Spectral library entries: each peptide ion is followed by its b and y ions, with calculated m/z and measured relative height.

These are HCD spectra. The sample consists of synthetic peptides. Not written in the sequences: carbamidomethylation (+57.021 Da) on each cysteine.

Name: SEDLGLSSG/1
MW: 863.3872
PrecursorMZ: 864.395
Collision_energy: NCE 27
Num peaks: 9
217.082 21 b2
250.103 39 y3
332.109 68 b3
363.187 26 y4
420.209 54 y5
445.193 30 b4
502.214 69 b5
615.298 100 b6
702.330 31 b7

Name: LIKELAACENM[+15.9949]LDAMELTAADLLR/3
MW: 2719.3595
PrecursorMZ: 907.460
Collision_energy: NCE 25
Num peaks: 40
175.119 12 y1
227.175 5 b2
288.203 8 y2
355.270 2 b3
380.222 1 y7^2
401.287 11 y3
436.764 2 y8^2
484.313 8 b4
501.285 2 y9^2
516.314 24 y4
566.805 3 y10^2
571.797 3 b10^2
587.351 50 y5
597.397 19 b5
645.315 18 b11^2
658.388 60 y6
668.434 23 b6
701.857 4 b12^2
739.471 22 b7
759.436 100 y7
789.897 2 y14^2
794.889 18 b14^2
846.918 5 y15^2
860.409 9 b15^2
872.520 67 y8
899.502 10 b8
911.440 5 y16^2
924.931 14 b16^2
981.473 4 b17^2
991.455 4 y17^2
1001.563 62 y9
1028.544 5 b9
1031.996 3 b18^2
1132.603 28 y10
1142.587 5 b10
1203.640 18 y11
1289.623 4 b11
1318.667 22 y12
1431.751 6 y13
1588.771 2 b14

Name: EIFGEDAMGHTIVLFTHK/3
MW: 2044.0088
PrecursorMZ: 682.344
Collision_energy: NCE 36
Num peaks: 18
147.113 26 y1
243.134 56 b2
284.172 100 y2
385.219 54 y3
532.288 29 y4
548.319 20 y9^2
642.350 16 y11^2
645.372 42 y5
677.869 9 y12^2
735.382 17 y13^2
744.440 35 y6
828.414 34 y15^2
857.524 38 y7
901.948 32 y16^2
958.572 57 y8
1095.631 14 y9
1152.652 39 y10
1283.693 10 y11

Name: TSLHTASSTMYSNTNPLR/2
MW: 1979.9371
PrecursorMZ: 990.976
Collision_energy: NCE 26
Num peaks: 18
175.119 8 y1
385.256 17 y3
439.230 43 b4
499.299 8 y4
540.278 39 b5
611.315 26 b6
698.347 11 b7
801.421 19 y7
840.394 100 y15^2
896.936 28 y16^2
964.485 17 y8
1095.525 20 y9
1196.573 22 y10
1283.605 35 y11
1370.637 71 y12
1441.674 78 y13
1542.722 86 y14
1596.696 11 b15

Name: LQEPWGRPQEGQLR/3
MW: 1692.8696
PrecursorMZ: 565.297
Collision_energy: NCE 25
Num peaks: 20
175.119 1 y1
242.150 28 b2
371.193 14 b3
414.222 1 y7^2
416.262 1 y3
434.227 1 b7^2
468.245 1 b4
473.283 1 y4
492.273 1 y8^2
520.783 5 y9^2
546.783 1 b9^2
602.326 1 y5
613.823 5 y10^2
662.349 100 y11^2
711.346 1 b6
726.871 74 y12^2
730.384 1 y6
790.900 5 y13^2
827.437 1 y7
867.447 1 b7

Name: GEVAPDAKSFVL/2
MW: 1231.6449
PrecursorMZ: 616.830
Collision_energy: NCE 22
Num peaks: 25
132.102 8 y1
187.071 12 b2
231.170 7 y2
286.140 49 b3
357.177 43 b4
378.239 1 y3
438.745 27 y8^2
454.230 2 b5
465.271 1 y4
474.263 11 y9^2
501.748 6 b10^2
523.798 5 y10^2
551.282 17 b11^2
569.257 1 b6
593.366 2 y5
640.294 3 b7
664.403 3 y6
768.389 1 b8
779.430 2 y7
855.421 1 b9
876.483 100 y8
947.520 21 y9
1002.489 18 b10
1046.588 4 y10
1101.557 11 b11

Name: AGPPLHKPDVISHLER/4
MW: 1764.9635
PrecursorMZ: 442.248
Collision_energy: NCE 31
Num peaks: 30
129.066 25 b2
175.119 20 y1
209.126 2 y3^2
226.119 4 b3
277.656 16 y4^2
304.162 17 y2
321.172 18 y5^2
355.861 24 y9^3
377.714 13 y6^2
398.559 8 y10^3
417.246 39 y3
427.248 22 y7^2
444.246 39 y11^3
481.940 19 y12^3
484.762 10 y8^2
514.291 83 y13^3
533.288 54 y9^2
546.642 33 y14^3
554.305 32 y4
565.649 13 y15^3
597.336 29 y10^2
641.337 100 y5
665.865 19 y11^2
722.407 10 y12^2
754.421 43 y6
770.933 27 y13^2
853.489 19 y7
968.516 17 y8
1065.569 69 y9
1193.664 4 y10

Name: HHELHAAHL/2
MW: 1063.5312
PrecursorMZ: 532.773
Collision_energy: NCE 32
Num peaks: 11
269.161 100 y2
275.125 73 b2
340.198 38 y3
398.696 56 b7^2
464.243 77 y8^2
467.226 64 b8^2
548.294 27 y5
725.348 30 b6
790.421 61 y7
796.385 94 b7
927.480 26 y8

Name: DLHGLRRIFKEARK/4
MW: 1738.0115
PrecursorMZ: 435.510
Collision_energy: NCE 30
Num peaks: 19
147.113 4 y1
187.629 1 y3^2
229.118 4 b2
252.150 1 y4^2
366.177 2 b3
370.217 1 b9^3
374.251 3 y3
401.919 1 y9^3
412.916 2 b10^3
424.746 1 b7^2
455.930 5 b11^3
458.621 23 y11^3
503.294 3 y4
504.307 100 y12^3
531.643 1 b13^3
542.002 6 y13^3
602.375 1 y9^2
618.870 1 b10^2
683.391 1 b11^2

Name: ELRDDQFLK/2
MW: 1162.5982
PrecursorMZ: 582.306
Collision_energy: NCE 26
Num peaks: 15
147.113 57 y1
260.197 34 y2
379.177 8 b6^2
399.235 4 b3
407.265 8 y3
452.712 14 b7^2
514.262 12 b4
517.785 75 y8^2
535.324 28 y4
629.289 52 b5
650.351 9 y5
757.348 44 b6
765.378 6 y6
904.416 100 b7
1017.500 77 b8

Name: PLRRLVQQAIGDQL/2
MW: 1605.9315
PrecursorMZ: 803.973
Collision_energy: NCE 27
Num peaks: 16
260.160 1 y2
367.245 1 b3
432.209 1 y4
496.312 1 b8^2
531.830 1 b9^2
545.293 1 y5
588.372 2 b10^2
616.330 1 y6
616.883 2 b11^2
674.396 100 b12^2
698.905 1 y12^2
738.426 4 b13^2
744.389 1 y7
755.447 1 y13^2
863.557 1 b7
1240.701 1 y11

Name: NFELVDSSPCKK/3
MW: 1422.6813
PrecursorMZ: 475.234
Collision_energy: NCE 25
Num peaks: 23
147.113 4 y1
262.119 20 b2
266.649 8 y4^2
275.208 3 y2
310.165 3 y5^2
353.681 24 y6^2
391.161 9 b3
411.195 26 y7^2
435.238 2 y3
460.729 66 y8^2
504.245 4 b4
517.271 93 y9^2
532.291 21 y4
581.792 100 y10^2
603.314 1 b5
619.323 7 y5
655.326 29 y11^2
706.355 13 y6
718.341 1 b6
805.373 1 b7
821.382 27 y7
920.451 12 y8
1033.535 2 y9

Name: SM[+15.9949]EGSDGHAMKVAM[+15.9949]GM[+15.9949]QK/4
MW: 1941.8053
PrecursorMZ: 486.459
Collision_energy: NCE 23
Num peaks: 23
147.113 2 y1
235.075 24 b2
364.117 6 b3
409.143 2 b8^2
421.139 1 b4
421.872 2 y11^3
422.207 1 y3
440.879 26 y12^3
479.221 2 y13^3
479.228 2 y4
508.232 4 y14^3
527.239 39 y15^3
528.256 5 y9^2
563.774 11 y10^2
570.253 100 y16^3
619.265 10 y17^3
623.198 4 b6
626.264 1 y5
660.815 2 y12^2
697.301 2 y6
761.844 2 y14^2
790.355 1 y15^2
796.369 1 y7

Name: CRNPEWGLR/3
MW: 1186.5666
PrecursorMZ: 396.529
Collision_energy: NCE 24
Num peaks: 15
175.119 9 y1
216.095 1 b3^2
264.621 3 b4^2
266.156 3 y4^2
288.203 2 y2
317.139 4 b2
329.142 7 b5^2
345.224 34 y3
379.203 10 y6^2
422.182 1 b6^2
431.182 80 b3
514.275 5 y8^2
531.304 100 y4
657.277 24 b5
660.346 6 y5